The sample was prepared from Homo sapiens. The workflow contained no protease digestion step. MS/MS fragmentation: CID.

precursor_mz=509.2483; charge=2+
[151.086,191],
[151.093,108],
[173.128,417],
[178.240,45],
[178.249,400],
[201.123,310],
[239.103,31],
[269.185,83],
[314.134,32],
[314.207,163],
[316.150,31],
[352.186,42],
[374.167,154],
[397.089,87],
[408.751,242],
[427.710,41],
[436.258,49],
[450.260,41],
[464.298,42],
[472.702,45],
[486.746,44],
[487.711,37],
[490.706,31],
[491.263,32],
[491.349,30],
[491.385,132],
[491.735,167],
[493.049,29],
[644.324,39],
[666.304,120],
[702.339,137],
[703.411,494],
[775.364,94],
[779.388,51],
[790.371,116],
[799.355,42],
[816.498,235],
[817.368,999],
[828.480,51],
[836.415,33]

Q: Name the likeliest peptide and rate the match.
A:
#1 VTQSYSIGY - 0.90
#2 YSNLTSLGY - 0.10
Another sequence also explains some of the peaks.

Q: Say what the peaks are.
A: 173.128 [a2+]; 201.123 [b2+]; 239.103 [y2+]; 352.186 [y3+]; 666.304 [b6+]; 779.388 [b7+]; 799.355 [y7-H2O+]; 817.368 [y7+]; 836.415 [b8+]

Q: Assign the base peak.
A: The peak at m/z 817.368 is y7+: the last 7 residues (QSYSIGY), charge 1+.